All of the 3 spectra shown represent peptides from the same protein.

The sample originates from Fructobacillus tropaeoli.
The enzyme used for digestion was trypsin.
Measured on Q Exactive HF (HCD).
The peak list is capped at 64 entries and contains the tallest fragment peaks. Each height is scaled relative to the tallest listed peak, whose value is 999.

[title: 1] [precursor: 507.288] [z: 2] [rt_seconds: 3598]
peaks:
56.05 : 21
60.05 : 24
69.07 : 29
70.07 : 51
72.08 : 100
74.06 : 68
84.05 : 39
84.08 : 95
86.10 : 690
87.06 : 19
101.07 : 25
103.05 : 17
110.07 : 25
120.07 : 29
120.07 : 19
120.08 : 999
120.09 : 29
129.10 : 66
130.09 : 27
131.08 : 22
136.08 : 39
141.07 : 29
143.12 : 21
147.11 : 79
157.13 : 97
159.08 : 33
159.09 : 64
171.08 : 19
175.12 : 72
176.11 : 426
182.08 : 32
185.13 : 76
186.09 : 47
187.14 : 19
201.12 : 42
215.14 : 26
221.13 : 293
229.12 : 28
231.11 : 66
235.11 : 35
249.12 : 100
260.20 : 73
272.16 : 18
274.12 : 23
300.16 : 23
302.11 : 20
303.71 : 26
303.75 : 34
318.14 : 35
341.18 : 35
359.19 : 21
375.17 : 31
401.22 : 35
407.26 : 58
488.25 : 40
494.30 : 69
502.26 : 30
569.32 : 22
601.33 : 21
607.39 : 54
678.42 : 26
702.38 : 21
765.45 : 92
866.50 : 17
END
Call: FTSAISFLK
Confidence in the match: firm
Peaks accounted for:
* 60.05 = imm S
* 74.06 = imm T
* 84.08 = imm K-17
* 86.10 = imm L/I
* 120.08 = imm F
* 129.10 = y(1)-18
* 130.09 = y(1)-17
* 131.08 = internal SA-28
* 141.07 = internal SA-18
* 147.11 = y(1)
* 157.13 = internal AI-28
* 159.08 = internal SA
* 185.13 = internal AI
* 201.12 = internal IS
* 221.13 = a(2)
* 231.11 = b(2)-18
* 235.11 = internal SF
* 249.12 = b(2)
* 260.20 = y(2)
* 272.16 = internal SAI
* 318.14 = b(3)-18
* 359.19 = internal SAIS
* 407.26 = y(3)
* 494.30 = y(4)
* 502.26 = b(5)-18
* 607.39 = y(5)
* 678.42 = y(6)
* 765.45 = y(7)
* 866.50 = y(8)

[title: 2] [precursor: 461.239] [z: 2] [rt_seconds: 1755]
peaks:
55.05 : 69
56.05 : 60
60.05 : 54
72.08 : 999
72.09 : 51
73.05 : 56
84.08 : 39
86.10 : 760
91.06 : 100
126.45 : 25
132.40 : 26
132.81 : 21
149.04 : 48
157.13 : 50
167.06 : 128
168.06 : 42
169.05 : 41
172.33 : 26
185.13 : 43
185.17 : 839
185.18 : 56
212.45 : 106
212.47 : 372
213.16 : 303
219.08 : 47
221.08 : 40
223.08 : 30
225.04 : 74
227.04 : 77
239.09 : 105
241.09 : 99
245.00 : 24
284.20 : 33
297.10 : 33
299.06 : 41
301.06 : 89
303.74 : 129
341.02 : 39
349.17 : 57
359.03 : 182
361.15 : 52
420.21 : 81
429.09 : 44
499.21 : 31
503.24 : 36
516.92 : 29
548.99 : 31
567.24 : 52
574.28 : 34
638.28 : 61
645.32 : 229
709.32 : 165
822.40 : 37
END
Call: VLAAM[+15.9949]ASDK
Confidence in the match: firm
Peaks accounted for:
* 60.05 = imm S
* 72.08 = imm V
* 84.08 = imm K-17
* 86.10 = imm L/I
* 157.13 = internal LA-28
* 185.13 = internal LA
* 185.17 = a(2)
* 213.16 = b(2)
* 219.08 = internal AM[+15.9949]
* 284.20 = b(3)
* 349.17 = y(3)
* 361.15 = internal AAM[+15.9949]A
* 420.21 = y(4)
* 503.24 = y(5)-64
* 567.24 = y(5)
* 574.28 = y(6)-64
* 638.28 = y(6)
* 645.32 = y(7)-64
* 709.32 = y(7)
* 822.40 = y(8)

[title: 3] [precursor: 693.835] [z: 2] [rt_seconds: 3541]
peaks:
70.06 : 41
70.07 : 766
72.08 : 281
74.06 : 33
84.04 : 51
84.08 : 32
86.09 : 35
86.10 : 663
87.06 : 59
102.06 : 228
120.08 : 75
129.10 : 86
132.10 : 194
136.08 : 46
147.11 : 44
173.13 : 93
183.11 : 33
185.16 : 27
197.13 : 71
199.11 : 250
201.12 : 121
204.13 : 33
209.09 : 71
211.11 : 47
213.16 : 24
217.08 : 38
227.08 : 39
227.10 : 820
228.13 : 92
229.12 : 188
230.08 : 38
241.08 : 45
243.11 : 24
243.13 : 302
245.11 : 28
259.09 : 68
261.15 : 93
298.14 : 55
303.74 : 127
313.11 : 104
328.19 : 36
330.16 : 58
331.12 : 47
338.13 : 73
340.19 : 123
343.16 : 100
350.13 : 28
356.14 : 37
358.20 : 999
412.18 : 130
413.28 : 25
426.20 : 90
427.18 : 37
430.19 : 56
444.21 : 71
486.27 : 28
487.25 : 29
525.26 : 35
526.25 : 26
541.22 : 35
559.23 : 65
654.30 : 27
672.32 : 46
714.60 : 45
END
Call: INDTVEVEEPEL
Confidence in the match: firm
Peaks accounted for:
* 70.07 = imm P
* 72.08 = imm V
* 74.06 = imm T
* 84.04 = imm E-18
* 86.10 = imm L/I
* 87.06 = imm N
* 102.06 = imm E
* 132.10 = y(1)
* 173.13 = internal TV-28
* 183.11 = internal TV-18
* 199.11 = internal EP-28
* 201.12 = internal TV
* 209.09 = internal EP-18
* 211.11 = b(2)-17
* 217.08 = internal DT
* 227.10 = internal EP
* 228.13 = b(2)
* 229.12 = internal VE
* 230.08 = internal ND
* 241.08 = internal EE-18
* 243.13 = y(2)-18
* 259.09 = internal EE
* 261.15 = y(2)
* 313.11 = internal NDT-18
* 328.19 = internal VEV
* 330.16 = internal TVE
* 331.12 = internal NDT
* 338.13 = internal EEP-18
* 340.19 = y(3)-18
* 343.16 = b(3)
* 356.14 = internal EEP
* 358.20 = y(3)
* 426.20 = b(4)-18
* 427.18 = b(4)-17
* 430.19 = internal NDTV
* 444.21 = b(4)
* 487.25 = y(4)
* 525.26 = b(5)-18
* 526.25 = b(5)-17
* 654.30 = b(6)-18
* 672.32 = b(6)

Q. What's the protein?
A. Amino acid:H+ symporter family (PotE) (FTRO_0030890, A0A3F3HE43).

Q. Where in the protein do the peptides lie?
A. FTSAISFLK (158-166), VLAAMASDK (318-326), INDTVEVEEPEL (525-536).

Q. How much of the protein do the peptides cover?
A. 30 of 536 residues covered (6%).